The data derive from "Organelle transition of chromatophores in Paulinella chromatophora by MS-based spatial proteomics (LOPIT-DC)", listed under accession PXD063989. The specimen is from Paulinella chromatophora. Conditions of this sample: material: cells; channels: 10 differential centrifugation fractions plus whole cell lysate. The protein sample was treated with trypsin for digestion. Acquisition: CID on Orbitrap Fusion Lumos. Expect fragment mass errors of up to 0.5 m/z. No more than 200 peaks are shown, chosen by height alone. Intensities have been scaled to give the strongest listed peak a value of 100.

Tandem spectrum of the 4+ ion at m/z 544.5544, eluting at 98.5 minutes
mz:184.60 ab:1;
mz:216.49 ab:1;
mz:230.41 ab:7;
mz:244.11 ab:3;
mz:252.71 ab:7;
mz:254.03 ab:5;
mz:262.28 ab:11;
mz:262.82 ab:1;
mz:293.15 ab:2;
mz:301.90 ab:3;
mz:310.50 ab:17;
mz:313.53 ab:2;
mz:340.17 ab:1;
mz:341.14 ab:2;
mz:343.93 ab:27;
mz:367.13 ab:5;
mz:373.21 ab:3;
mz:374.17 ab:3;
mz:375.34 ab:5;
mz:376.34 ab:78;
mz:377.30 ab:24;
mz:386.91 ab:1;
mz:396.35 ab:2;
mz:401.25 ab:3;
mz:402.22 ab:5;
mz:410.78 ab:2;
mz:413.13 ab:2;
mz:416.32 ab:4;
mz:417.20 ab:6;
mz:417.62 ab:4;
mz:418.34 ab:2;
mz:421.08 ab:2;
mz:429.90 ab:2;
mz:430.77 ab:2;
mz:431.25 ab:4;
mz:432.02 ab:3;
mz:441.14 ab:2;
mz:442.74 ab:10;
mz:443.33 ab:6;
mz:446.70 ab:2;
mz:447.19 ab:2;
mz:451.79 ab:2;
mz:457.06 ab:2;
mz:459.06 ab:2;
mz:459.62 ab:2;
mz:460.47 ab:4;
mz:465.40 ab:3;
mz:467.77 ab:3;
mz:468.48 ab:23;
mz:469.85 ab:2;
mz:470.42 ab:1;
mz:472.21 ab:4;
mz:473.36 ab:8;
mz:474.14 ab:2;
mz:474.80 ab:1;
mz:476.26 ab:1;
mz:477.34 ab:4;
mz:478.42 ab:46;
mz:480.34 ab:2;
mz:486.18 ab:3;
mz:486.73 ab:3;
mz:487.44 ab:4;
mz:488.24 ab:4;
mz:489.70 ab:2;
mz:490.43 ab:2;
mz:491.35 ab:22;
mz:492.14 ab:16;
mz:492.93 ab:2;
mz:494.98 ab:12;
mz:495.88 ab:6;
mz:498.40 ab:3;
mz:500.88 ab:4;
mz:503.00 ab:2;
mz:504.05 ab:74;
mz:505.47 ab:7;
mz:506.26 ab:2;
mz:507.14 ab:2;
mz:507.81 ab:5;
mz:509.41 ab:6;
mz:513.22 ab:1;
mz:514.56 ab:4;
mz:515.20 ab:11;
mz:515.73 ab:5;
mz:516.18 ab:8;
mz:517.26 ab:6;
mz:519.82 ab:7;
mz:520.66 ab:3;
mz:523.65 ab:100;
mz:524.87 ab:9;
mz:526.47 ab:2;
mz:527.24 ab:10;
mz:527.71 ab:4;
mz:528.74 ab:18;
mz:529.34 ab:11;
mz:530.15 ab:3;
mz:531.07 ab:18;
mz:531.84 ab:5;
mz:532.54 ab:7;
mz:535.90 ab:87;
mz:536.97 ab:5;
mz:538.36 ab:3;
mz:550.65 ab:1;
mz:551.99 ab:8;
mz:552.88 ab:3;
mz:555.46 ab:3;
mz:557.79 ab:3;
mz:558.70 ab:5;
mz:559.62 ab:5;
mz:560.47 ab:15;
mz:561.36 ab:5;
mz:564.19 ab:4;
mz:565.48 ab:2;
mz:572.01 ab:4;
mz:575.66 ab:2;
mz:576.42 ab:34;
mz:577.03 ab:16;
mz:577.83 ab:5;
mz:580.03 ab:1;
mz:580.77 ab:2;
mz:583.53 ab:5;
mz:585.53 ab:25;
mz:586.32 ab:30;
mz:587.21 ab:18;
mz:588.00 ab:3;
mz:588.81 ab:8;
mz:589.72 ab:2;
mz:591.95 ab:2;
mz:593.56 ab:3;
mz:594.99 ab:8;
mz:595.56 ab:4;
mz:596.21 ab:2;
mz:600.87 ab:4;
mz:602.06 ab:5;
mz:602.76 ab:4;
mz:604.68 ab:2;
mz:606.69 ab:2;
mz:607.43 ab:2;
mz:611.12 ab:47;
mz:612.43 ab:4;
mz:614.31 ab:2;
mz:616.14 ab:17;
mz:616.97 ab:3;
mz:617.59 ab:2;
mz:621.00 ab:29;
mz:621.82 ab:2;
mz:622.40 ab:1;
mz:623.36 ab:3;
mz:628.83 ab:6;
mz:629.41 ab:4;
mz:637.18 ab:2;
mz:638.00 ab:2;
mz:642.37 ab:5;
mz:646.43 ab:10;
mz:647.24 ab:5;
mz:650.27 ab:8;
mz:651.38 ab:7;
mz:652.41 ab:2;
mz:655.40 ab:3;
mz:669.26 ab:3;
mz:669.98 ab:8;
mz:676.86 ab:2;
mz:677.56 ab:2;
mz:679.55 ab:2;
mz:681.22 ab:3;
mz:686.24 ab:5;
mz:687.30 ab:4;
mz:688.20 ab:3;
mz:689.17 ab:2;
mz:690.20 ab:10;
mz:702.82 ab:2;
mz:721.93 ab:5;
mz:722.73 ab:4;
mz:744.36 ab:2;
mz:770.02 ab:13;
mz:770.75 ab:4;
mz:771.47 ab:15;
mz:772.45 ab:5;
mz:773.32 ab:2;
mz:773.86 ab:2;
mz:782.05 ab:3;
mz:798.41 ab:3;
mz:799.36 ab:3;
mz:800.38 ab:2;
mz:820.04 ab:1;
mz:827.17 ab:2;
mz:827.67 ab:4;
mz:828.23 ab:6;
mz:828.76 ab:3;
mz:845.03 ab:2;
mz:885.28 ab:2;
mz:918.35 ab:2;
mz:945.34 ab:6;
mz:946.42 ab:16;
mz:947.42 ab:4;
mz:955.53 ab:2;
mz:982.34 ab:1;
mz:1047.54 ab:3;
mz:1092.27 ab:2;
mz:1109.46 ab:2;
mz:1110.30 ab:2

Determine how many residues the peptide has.
16 residues long.

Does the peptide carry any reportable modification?
Yes. Modification entry: a TMT 6/10/11-plex tag on the N-terminus and a TMT 6/10/11-plex tag on K16.

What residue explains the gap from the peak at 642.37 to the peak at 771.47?
The difference is 129.10, which corresponds to glutamate (E), residue mass 129.04.

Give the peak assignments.
y1 at 376.34 | y3(2+) at 310.50 | y6(2+) at 468.48 | y8(2+) at 560.47 | y9(2+) at 611.12 | y10(2+) at 646.43 | b4 at 642.37 | b5 at 771.47 | b7(2+) at 478.42 | b8(2+) at 528.74 | b9(2+) at 585.53 | b10(2+) at 621.00 | b9-H2O(2+) at 576.42 | b13-H2O(2+) at 770.02 | y7(2+) or y2 at 504.05 | y1 isotope at 377.30 | b5 isotope at 772.45

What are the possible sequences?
{"(+229.16)-LTPTELATLADSNDQK(+229.16)": "very strong"}

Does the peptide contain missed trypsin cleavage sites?
No missed cleavages.

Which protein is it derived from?
Glutamate--cysteine ligase (PCC_0611, B1X520), residues 268 to 283.

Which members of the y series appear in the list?
y1, y3, y6, y8, y9 and y10.